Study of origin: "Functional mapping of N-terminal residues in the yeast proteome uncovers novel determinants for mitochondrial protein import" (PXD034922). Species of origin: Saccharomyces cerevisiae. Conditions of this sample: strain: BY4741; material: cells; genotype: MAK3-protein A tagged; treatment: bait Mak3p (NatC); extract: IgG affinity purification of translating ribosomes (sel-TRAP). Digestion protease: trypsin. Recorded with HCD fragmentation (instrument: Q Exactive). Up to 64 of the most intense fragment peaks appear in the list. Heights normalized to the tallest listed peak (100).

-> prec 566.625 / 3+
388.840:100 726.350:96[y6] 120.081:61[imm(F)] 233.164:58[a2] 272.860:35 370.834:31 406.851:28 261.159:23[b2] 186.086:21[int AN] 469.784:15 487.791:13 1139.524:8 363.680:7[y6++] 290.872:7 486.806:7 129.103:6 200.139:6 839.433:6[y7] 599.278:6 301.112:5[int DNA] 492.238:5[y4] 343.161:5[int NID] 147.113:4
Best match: FIANIDNAIPHESTR
Certainty: good
Could also be: none
PTMs: none
Molecular formula: C74H116N22O24
Calculated mass: 1696.8533 Da
Intensity explained: 52%
Cleavages seen: 4 of 14
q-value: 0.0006
Organism: Saccharomyces cerevisiae
Observed mass: 1696.853 Da